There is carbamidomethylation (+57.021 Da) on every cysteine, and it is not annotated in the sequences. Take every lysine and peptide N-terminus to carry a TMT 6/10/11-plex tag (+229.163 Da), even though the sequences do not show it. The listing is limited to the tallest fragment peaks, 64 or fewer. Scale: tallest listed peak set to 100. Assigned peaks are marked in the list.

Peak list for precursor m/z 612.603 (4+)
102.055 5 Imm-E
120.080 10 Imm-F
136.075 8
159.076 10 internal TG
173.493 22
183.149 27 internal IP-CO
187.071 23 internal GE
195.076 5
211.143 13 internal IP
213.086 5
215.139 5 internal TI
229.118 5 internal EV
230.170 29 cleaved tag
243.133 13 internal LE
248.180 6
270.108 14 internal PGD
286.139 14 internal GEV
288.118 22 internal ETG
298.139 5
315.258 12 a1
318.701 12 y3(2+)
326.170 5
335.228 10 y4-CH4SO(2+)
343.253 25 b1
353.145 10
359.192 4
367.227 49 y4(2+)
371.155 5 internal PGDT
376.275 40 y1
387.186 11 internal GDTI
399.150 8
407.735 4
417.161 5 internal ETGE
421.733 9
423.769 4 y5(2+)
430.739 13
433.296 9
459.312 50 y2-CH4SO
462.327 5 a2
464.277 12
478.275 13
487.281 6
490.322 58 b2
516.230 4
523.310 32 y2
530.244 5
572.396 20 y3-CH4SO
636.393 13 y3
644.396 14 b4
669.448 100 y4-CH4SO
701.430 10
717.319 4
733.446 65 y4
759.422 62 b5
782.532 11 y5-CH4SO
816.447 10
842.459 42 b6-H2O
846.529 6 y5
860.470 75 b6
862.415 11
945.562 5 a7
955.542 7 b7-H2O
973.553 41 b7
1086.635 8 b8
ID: IFPGDTILETGEVIPLM[Oxidation]K
Confidence: 0.99
Modifications: oxidation on M17 | Molecular formula: C107[13C]8H189N21[15N]2O32S | Share of listed intensity explained: 84% | Bonds covered: 12 of 17 | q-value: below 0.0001 | Stretches of unproven order: P3-G4, E9-V13

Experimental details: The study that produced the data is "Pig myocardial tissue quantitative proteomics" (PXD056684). The sample was taken from Sus scrofa domesticus. Sample details: strain: Large White; material: myocardial tissue. Proteolysis was carried out with trypsin. The fragmentation method was HCD, and the measurements were made on Orbitrap Fusion.